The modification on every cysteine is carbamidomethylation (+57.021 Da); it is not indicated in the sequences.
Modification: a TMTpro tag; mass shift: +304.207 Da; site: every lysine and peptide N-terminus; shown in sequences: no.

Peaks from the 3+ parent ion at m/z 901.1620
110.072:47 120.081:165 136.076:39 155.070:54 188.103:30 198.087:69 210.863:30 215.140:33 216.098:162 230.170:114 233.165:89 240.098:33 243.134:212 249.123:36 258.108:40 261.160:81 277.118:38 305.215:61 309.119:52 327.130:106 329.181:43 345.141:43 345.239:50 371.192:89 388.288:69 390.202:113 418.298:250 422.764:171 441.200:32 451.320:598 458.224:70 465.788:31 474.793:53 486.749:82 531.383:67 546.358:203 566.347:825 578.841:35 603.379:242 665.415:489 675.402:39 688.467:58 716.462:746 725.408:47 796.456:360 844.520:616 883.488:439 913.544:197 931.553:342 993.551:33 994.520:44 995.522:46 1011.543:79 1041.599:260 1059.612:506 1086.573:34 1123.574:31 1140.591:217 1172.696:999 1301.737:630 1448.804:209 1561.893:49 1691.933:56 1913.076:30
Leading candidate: LQGLQSQLEFLEQSMVDK
How sure: high, 99%
Modified residues: only the fixed ones
Formula: C107[13C]14H199N25[15N]4O37S
Theoretical neutral mass: 2700.4653 Da
Precursor error: -0.4 ppm
Matched intensity: 89%
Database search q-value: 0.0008
Protein's organism: Python bivittatus
Precursor neutral mass: 2700.464 Da
Explained peaks: F immonium 120.081 | internal QS-CO 188.103 | internal QS-H2O 198.087 | internal LE-CO 215.140 | internal QS 216.098 | internal FL-CO 233.165 | internal EQ-H2O 240.098 | internal LE 243.134 | internal EF-CO 249.123 | internal EQ 258.108 | internal FL 261.160 | internal EF 277.118 | whole tag 305.215 | internal EQS-H2O 327.130 | internal LQS 329.181 | internal EQS 345.141 | internal QLE 371.192 | internal LEF 390.202 | b1 418.298 | y1 451.320 | internal SQLE 458.224 | b2 546.358 | y2 566.347 | b3 603.379 | y3 665.415 | a4 688.467 | b4 716.462 | y4 796.456 | b5 844.520 | y5 883.488 | b6-H2O 913.544 | b6 931.553 | y6-NH3 994.520 | y6-NH3 M+1 995.522 | y6 1011.543 | b7-H2O 1041.599 | b7 1059.612 | y7 1140.591 | b8 1172.696 | b9 1301.737 | b10 1448.804 | b11 1561.893

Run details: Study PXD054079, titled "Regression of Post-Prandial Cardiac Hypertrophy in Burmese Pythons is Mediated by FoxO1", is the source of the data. Origin (species): Python bivittatus. Sample details: material: heart ventricle tissue; mixed: pooled feeding timepoints (TMT multiplex). The digest was prepared with trypsin. These spectra were measured on Q Exactive HF-X. Fragment peaks have been charge-reduced to 1+ wherever their charge could be determined.